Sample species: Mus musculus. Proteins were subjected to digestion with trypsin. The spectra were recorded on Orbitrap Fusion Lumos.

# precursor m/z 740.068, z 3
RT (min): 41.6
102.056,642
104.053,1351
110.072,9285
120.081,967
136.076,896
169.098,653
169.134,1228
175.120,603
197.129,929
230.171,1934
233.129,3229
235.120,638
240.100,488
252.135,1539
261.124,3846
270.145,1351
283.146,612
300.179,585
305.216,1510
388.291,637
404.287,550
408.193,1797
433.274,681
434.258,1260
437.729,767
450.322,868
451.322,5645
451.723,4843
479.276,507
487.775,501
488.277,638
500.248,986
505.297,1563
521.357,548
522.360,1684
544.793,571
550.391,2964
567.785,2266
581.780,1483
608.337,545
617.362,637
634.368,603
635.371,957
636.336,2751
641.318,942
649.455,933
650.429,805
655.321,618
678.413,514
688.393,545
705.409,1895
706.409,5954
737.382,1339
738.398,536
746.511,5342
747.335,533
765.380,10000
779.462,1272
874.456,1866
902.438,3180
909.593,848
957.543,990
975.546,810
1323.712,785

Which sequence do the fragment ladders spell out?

The neutral mass is 2217.182 Da for the 3+ precursor at m/z 740.068.

y ions, from the C-terminus, starting at water plus a proton (19.018):
y1 451.322: +432.304 = K(+304.21)
y2 550.391: +99.069 = V
y3 649.455: +99.064 = V
y4 746.511: +97.056 = P
MH+ minus the last y ion: 1471.68 = an unread stretch

From the N-terminus, the b series, with one proton (1.007) as its origin:
b1 434.258: +433.251 = E with the terminal +304.21
b2 505.297: +71.039 = A
b3 636.336: +131.039 = M
b4 765.380: +129.044 = E
b5 902.438: +137.058 = H

Joining the ladders at b 902.438 and y 746.511: 570.25 = an unread stretch

These steps get as far as [TMTpro]-EAMEH<gap 570.25>PVVK[TMTpro], leaving the gaps open.

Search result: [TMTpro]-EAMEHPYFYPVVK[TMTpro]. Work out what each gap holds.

PYFY accounts for the 570.25 gap (calc. 570.248).
The whole peptide comes to 2217.179 Da, against 2217.182 measured.

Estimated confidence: secure
Assignments:
- imm E, 102.056
- imm M, 104.053
- imm H, 110.072
- imm F, 120.081
- imm Y, 136.076
- internal PV-CO, 169.134
- internal PV, 197.129
- internal PY-CO, 233.129
- internal HP, 235.120
- internal PY, 261.124
- cleaved tag, 305.216
- internal PYF, 408.193
- b1, 434.258
- y1, 451.322
- b5++, 451.723
- b6++, 500.248
- b2, 505.297
- y2, 550.391
- b7++, 581.780
- a3, 608.337
- b3, 636.336
- y3, 649.455
- b8++, 655.321
- a4, 737.382
- y4, 746.511
- b4, 765.380
- b5, 902.438